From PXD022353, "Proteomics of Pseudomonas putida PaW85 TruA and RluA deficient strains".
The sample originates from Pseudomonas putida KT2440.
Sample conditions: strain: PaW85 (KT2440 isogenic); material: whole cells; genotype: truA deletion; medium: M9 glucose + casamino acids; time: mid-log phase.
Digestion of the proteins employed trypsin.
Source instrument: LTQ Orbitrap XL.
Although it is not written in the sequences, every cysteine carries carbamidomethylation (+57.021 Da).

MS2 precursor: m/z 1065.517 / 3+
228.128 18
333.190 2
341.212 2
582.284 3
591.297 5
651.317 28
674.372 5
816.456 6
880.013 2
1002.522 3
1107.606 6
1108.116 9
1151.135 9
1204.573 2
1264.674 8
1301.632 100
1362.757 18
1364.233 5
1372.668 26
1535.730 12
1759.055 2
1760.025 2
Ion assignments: y(3) +SAR (333.190), y(6) +LID (674.372), y(8) +AA (816.456), y(10) +AD (1002.522), y(12) +SD (1204.573), y(13) +P (1301.632), y(13)++ (651.317), y(14) +A (1372.668), y(15) +Y (1535.730), b(13) (1264.674)
Interpretation: AIPNTPSEVAQGVTMYYAPSDADAALIDSAR
Conf.: 0.90
Modified residues: none
Chemical formula: C138H216N36O49S
Explained intensity: 70%
Taxon: Pseudomonas putida
Stretches of unproven order: A1-V13, T14-Y16, S20-D21, A22-D23, L26-D28, S29-R31